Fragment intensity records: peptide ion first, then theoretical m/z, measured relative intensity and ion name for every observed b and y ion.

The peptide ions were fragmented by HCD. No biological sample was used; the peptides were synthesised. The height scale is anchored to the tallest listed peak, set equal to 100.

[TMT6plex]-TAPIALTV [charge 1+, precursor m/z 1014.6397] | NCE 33
| 219.13 | 4 | (y2)
| 331.22 | 39 | (b1)
| 402.26 | 100 | (b2)
| 499.31 | 11 | (b3)
| 612.39 | 50 | (b4)
| 613.39 | 10 | (y6)
| 683.43 | 78 | (b5)
| 684.43 | 3 | (y7)
| 796.51 | 41 | (b6)
| 897.56 | 16 | (b7)

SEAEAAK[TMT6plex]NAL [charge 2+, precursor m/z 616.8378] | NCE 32
| 132.10 | 2 | (y1)
| 203.14 | 8 | (y2)
| 217.08 | 94 | (b2)
| 288.12 | 55 | (b3)
| 317.18 | 8 | (y3)
| 408.76 | 8 | (y6++)
| 417.16 | 30 | (b4)
| 458.75 | 15 | (b7++)
| 473.28 | 5 | (y7++)
| 488.20 | 17 | (b5)
| 508.80 | 6 | (y8++)
| 515.77 | 13 | (b8++)
| 551.29 | 44 | (b9++)
| 559.24 | 4 | (b6)
| 674.44 | 58 | (y4)
| 745.48 | 100 | (y5)
| 816.51 | 96 | (y6)
| 916.49 | 25 | (b7)
| 945.56 | 36 | (y7)
| 1016.59 | 40 | (y8)

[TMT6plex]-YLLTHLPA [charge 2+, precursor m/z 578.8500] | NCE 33
| 187.11 | 99 | (y2)
| 300.19 | 9 | (y3)
| 429.26 | 100 | (b5++)
| 485.80 | 19 | (b6++)
| 506.32 | 6 | (b2)
| 534.33 | 2 | (b7++)
| 619.40 | 15 | (b3)
| 720.45 | 67 | (b4)
| 857.51 | 39 | (b5)
| 970.59 | 21 | (b6)

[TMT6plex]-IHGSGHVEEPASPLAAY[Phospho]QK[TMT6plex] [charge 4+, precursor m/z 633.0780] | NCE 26
| 374.19 | 14 | (y3++)
| 376.28 | 60 | (y1)
| 409.70 | 100 | (y4++)
| 445.22 | 58 | (y5++)
| 477.58 | 5 | (b12+++)
| 504.33 | 58 | (y2)
| 509.93 | 20 | (b13+++)
| 547.62 | 11 | (b14+++)
| 550.29 | 30 | (y7++)
| 571.30 | 31 | (b15+++)
| 588.30 | 18 | (b9++)
| 594.98 | 12 | (b16+++)
| 672.35 | 24 | (b11++)
| 715.86 | 89 | (b12++)
| 747.36 | 44 | (y3)
| 764.39 | 8 | (b13++)
| 818.40 | 34 | (y4)
| 820.93 | 100 | (b14++)
| 856.45 | 92 | (b15++)
| 889.44 | 17 | (y5)
| 891.97 | 14 | (b16++)
| 1013.49 | 8 | (b17++)
| 1175.60 | 6 | (b9)

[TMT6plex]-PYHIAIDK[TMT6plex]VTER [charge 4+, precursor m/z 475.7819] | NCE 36
| 175.12 | 16 | (y1)
| 304.16 | 1 | (y2)
| 314.18 | 37 | (b3++)
| 327.22 | 1 | (b1)
| 370.72 | 6 | (b4++)
| 405.21 | 3 | (y3)
| 406.24 | 6 | (b5++)
| 431.27 | 26 | (y5++)
| 466.28 | 3 | (b8+++)
| 470.95 | 2 | (y10+++)
| 488.78 | 14 | (y6++)
| 490.29 | 77 | (b2)
| 504.28 | 2 | (y4)
| 520.29 | 1 | (b7++)
| 545.33 | 31 | (y7++)
| 580.85 | 100 | (y8++)
| 627.35 | 47 | (b3)
| 637.39 | 32 | (y9++)
| 705.92 | 1 | (y10++)

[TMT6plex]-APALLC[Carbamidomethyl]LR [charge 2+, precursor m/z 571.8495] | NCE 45
| 175.12 | 100 | (y1)
| 288.20 | 10 | (y2)
| 301.21 | 36 | (b1)
| 398.26 | 8 | (b2)
| 448.23 | 4 | (y3)
| 469.30 | 32 | (b3)
| 561.32 | 3 | (y4)
| 582.38 | 34 | (b4)
| 674.40 | 2 | (y5)
| 695.47 | 7 | (b5)
| 745.44 | 3 | (y6)
| 842.49 | 18 | (y7)

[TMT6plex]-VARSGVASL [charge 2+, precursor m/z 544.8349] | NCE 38
| 132.10 | 43 | (y1)
| 219.13 | 100 | (y2)
| 290.17 | 6 | (y3)
| 322.21 | 10 | (b4++)
| 329.24 | 27 | (b1)
| 350.72 | 14 | (b5++)
| 400.25 | 33 | (b6++)
| 435.77 | 46 | (b7++)
| 479.29 | 79 | (b8++)
| 556.38 | 5 | (b3)
| 689.39 | 3 | (y7)
| 700.43 | 6 | (b5)
| 760.43 | 35 | (y8)
| 799.50 | 14 | (b6)
| 870.54 | 11 | (b7)
| 957.57 | 5 | (b8)